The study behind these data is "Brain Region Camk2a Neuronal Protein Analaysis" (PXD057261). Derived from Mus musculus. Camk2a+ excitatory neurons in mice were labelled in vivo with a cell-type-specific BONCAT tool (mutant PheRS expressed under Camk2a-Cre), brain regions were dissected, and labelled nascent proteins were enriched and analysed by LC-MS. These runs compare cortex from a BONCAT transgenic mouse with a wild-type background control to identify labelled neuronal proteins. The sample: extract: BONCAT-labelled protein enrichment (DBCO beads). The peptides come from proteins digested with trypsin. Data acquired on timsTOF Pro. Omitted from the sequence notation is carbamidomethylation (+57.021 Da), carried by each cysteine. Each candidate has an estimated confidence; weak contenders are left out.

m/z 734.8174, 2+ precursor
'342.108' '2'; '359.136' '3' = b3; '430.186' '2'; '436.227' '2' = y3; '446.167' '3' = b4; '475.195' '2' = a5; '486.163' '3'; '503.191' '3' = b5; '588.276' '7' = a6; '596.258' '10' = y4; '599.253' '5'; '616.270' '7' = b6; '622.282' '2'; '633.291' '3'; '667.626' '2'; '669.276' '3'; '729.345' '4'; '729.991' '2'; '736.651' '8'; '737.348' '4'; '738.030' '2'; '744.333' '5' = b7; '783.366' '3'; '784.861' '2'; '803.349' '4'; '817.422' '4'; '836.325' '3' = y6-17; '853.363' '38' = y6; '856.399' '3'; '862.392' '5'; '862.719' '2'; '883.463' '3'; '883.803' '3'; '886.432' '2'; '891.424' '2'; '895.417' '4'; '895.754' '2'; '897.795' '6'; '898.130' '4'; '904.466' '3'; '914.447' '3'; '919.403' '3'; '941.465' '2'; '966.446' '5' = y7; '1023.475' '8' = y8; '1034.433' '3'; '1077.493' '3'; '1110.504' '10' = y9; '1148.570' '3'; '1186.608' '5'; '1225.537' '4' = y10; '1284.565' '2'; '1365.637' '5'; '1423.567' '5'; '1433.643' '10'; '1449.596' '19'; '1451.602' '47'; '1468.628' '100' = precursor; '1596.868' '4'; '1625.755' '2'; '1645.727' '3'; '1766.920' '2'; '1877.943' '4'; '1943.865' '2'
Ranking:
* WGDSGIQECFNR (0.99)
Modified residues: only the fixed ones | Precursor mass error: +0.1 ppm | Bond coverage: 8 of 11 | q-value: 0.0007 | Organism: Mus musculus | Precursor neutral mass: 1467.620 Da | Order taken from the database: W1-G2, F10-R12